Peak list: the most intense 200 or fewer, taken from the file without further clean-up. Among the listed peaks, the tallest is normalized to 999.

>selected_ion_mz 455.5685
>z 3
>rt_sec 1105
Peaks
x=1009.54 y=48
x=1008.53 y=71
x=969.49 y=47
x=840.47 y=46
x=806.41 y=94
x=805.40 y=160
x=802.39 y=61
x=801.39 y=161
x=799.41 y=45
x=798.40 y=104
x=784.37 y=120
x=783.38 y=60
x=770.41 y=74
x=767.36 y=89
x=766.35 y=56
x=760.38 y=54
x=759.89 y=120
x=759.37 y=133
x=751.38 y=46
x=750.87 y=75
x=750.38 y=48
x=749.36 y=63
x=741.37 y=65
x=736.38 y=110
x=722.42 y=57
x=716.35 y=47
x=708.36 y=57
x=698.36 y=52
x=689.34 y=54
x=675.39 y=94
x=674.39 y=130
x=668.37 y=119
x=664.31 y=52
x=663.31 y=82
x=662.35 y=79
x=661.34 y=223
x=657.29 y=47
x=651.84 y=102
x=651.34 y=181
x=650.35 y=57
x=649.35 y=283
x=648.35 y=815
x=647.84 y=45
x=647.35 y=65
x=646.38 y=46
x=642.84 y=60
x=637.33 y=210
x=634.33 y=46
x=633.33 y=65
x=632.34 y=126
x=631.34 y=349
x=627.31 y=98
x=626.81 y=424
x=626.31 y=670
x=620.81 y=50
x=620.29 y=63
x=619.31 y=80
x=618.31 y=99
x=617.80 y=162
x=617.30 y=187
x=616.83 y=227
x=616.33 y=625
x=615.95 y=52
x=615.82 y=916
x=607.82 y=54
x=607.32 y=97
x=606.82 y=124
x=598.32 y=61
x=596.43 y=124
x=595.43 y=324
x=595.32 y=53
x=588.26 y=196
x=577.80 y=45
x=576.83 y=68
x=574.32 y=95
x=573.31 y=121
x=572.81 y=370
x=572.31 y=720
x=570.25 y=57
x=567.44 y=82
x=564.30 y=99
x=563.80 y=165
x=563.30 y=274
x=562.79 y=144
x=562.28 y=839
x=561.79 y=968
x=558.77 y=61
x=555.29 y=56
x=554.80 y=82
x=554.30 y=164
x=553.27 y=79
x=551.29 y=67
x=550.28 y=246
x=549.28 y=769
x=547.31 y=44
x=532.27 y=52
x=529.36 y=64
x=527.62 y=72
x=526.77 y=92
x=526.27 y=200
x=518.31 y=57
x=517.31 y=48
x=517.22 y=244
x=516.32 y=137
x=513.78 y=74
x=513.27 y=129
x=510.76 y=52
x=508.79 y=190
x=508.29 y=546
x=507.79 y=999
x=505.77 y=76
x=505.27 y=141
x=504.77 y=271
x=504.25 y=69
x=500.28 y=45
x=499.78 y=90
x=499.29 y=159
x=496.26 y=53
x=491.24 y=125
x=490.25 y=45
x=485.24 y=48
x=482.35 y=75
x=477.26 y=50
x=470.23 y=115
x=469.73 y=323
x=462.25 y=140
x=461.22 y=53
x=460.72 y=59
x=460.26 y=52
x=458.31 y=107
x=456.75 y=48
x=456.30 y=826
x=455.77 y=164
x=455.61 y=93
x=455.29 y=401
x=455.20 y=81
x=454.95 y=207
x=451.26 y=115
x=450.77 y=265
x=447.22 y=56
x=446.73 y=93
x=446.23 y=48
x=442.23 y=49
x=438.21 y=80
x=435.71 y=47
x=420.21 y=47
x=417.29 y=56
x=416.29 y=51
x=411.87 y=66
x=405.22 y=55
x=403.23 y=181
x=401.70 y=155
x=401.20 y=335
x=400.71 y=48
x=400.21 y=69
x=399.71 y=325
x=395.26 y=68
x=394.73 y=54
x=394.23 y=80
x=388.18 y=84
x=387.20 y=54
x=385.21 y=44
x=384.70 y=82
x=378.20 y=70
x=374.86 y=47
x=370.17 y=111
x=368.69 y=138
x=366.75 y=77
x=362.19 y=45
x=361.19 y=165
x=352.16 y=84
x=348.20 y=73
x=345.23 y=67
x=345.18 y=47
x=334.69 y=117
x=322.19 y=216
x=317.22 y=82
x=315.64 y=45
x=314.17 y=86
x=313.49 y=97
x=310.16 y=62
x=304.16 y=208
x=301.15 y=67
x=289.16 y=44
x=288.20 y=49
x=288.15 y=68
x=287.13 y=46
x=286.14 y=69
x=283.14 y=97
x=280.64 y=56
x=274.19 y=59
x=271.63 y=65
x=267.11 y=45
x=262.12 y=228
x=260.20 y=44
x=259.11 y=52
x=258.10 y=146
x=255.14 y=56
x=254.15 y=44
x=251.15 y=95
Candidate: LEAIHPEDRER (secure)
Mods: none | Formula: C57H93N19O20 | Theoretical neutral mass: 1363.6844 Da | Mass error: -0.6 ppm | Share of listed intensity explained: 20% | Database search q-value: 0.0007 | Protein match: histidine kinase (BHS09_03080, A0AAE6FW30) | Protein positions: 93-103 | Measured neutral mass: 1363.684 Da | Specificity: one end was not made by the enzyme
Peak labels: 561.79 y9^2, 562.28 y9^2+i, 626.31 y10^2, 626.81 y10^2+i, 401.20 y6^2, 469.73 y7^2, 322.19 b6-18^2, 304.16 y2, 526.27 y8^2, 617.30 y10-18^2, 617.80 y10-18^2+i, 801.39 y6, 401.70 y6^2+i, 470.23 y7^2+i, 627.31 y10^2+2i, 526.77 y8^2+i, 314.17 b3, 553.27 y9-17^2, 348.20 internal IHP, 288.15 y4^2, 802.39 y6+i, 783.38 y6-18, 460.72 y7-18^2, 460.26 y3, 374.86 y9^3, 287.13 y2-17

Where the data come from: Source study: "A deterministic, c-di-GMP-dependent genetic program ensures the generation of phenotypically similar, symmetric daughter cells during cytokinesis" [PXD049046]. The sample analysed here came from Myxococcus xanthus. Sample details: material: cells; treatment: biotin 100 µM and cephalexin 35 µg/ml; time: 4 h; medium: 1% CTT liquid medium; extract: streptavidin enrichment of biotinylated proteins, on-bead tryptic digest. Digestion was done with trypsin. The peptide ions were fragmented by HCD; the mass spectrometer was Orbitrap Exploris 480.